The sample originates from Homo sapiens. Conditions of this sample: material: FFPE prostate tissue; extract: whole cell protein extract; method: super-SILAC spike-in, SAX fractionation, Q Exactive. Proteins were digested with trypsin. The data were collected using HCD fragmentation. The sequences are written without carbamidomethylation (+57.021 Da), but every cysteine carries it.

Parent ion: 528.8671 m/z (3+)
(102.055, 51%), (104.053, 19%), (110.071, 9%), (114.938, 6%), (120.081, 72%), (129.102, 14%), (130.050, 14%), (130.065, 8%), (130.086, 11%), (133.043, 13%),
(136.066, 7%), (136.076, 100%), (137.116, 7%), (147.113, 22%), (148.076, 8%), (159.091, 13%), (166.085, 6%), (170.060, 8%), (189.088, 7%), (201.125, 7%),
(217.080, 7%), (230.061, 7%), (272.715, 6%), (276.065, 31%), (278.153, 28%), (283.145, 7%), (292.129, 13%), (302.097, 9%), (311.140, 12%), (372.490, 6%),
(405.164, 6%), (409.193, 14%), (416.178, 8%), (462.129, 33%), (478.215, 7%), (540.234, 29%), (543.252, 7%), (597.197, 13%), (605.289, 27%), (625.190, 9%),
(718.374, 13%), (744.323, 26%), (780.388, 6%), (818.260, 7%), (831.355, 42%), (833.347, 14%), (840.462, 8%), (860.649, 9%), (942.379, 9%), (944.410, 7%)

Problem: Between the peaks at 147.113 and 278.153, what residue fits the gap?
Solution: Gap 131.040: methionine (M), residue mass 131.040.

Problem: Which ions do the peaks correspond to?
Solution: 102.055: imm. E | 104.053: imm. M | 120.081: imm. F | 129.102: y1-H2O | 130.086: y1-NH3 | 133.043: a1 | 136.076: imm. Y | 147.113: y1 | 189.088: int. ES-CO | 217.080: int. ES | 276.065: b2 | 278.153: y2 | 292.129: int. SGF | 302.097: int. DEG | 409.193: y3 | 416.178: y7++ | 462.129: b4 | 540.234: y4 | 597.197: a5 | 625.190: b5 | 744.323: y6 | 831.355: y7 | 942.379: y8-H2O

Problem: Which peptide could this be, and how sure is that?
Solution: CDEGYESGFMMMK
How sure: 99%

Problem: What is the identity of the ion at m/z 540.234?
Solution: The peak at m/z 540.234 is y4: the last 4 residues (MMMK), charge 1+.

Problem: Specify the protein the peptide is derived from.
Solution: Fibrillin-1 (FBN1, P35555), residues 1097 to 1109.

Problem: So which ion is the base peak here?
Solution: What appears at m/z 136.076 is imm. Y, namely the immonium ion of tyrosine.